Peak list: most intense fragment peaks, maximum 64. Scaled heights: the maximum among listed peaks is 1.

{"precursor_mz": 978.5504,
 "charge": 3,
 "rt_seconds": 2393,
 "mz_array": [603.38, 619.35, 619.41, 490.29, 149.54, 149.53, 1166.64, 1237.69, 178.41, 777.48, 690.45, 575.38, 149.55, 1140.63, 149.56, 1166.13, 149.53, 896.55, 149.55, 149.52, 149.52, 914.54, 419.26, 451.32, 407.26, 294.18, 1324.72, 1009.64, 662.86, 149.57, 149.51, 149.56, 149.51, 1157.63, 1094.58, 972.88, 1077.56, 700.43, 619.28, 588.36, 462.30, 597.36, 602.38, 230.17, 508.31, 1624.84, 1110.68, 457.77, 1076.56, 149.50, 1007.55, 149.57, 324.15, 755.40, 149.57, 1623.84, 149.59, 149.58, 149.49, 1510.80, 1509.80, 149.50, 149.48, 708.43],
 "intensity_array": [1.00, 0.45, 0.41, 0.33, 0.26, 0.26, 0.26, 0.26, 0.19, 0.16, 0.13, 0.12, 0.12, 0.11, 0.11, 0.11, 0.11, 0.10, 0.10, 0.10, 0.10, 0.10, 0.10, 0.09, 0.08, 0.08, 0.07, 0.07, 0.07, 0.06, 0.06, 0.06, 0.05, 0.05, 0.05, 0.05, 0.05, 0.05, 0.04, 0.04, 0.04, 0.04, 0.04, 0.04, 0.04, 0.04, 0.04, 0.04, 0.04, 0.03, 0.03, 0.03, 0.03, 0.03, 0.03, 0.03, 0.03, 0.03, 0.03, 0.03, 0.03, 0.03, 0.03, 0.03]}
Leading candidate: (tmtpro)-NALPPVLTTVNGQSPPEHSAPAK(tmtpro) 99%
Share of listed intensity explained: 68%; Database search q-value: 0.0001; Source protein: La-related protein 1 (LARP1, Q6PKG0); Species: Homo sapiens; Measured neutral mass: 2932.629 Da; Order taken from the database: P5-V6, T9-V10, G12-Q13, P16-E17, P21-A22
Annotated peaks:
603.38: b3
619.35: y9++
619.41: y3
490.29: b2
1166.64: y20++ isotope
1237.69: y9
777.48: y5
690.45: y4
575.38: a3
1140.63: y8
1166.13: y20++
896.55: b6
914.54: y6
419.26: b1
451.32: y1
407.26: int LPPV
294.18: int PPV
1324.72: y10
1009.64: b7
662.86: y10++
1157.63: y20-NH3++
972.88: prec-NH3+++
700.43: b4
619.28: int PPEHSA
462.30: a2
508.31: int PPVLT
1624.84: y13 isotope
1110.68: b8
457.77: y6++
324.15: int PPE
755.40: y12++
1623.84: y13
1510.80: y12 isotope
1509.80: y12

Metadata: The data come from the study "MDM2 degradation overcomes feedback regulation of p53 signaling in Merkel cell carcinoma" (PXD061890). The sample is from Homo sapiens. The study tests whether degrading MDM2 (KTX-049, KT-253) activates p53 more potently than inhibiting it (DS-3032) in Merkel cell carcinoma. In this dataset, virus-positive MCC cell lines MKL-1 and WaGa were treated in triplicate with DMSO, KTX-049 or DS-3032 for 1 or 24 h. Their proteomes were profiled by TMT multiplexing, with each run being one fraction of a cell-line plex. The proteins had been digested by trypsin. Note that the data were acquired on Orbitrap Fusion Lumos with HCD fragmentation.